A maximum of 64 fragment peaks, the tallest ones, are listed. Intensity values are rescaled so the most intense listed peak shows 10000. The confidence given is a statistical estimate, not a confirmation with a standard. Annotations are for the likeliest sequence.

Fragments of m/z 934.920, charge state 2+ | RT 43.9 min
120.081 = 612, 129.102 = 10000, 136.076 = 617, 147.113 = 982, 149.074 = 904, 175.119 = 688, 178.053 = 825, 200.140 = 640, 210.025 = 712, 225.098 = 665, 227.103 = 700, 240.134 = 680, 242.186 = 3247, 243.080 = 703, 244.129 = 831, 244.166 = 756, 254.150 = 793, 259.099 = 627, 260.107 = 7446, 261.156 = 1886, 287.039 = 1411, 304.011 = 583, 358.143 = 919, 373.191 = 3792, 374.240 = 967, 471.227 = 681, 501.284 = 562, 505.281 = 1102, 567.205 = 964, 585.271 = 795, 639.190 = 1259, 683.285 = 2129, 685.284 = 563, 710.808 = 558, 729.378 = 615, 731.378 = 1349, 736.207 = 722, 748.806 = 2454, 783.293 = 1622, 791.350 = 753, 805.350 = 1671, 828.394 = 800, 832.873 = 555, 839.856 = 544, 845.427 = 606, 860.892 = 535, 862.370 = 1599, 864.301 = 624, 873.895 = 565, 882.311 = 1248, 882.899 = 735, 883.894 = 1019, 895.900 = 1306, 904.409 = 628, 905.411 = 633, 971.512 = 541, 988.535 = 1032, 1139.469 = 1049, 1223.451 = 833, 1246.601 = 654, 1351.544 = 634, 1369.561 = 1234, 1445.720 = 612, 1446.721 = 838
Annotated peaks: 129.10 = y1-H2O+, 260.11 = b2+, 373.19 = b3+, 261.16 = y2+, 505.28 = y4+, 147.11 = y1+, 374.24 = y3+, 358.14 = internal PME, 244.13 = y2-NH3+, 585.27 = internal PMEIN, 243.08 = b2-NH3+, 471.23 = internal PMEI, 729.38 = b6+, 501.28 = b4+, 971.51 = b8+, 860.89 = y14-NH3++
Interpretation: MQLKPMEINPEMLNK plus an iron(III) ion in place of three protons (+52.911 Da), site not determined
How sure: very likely
Organism: Homo sapiens; Observed mass: 1867.825 Da

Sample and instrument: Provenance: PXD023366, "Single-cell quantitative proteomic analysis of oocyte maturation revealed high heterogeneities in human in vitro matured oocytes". Origin (species): Homo sapiens. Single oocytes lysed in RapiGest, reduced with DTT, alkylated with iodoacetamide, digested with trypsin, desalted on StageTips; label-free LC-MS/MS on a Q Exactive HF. The sample was digested using trypsin. Fragmentation by HCD; spectra measured on Q Exactive HF.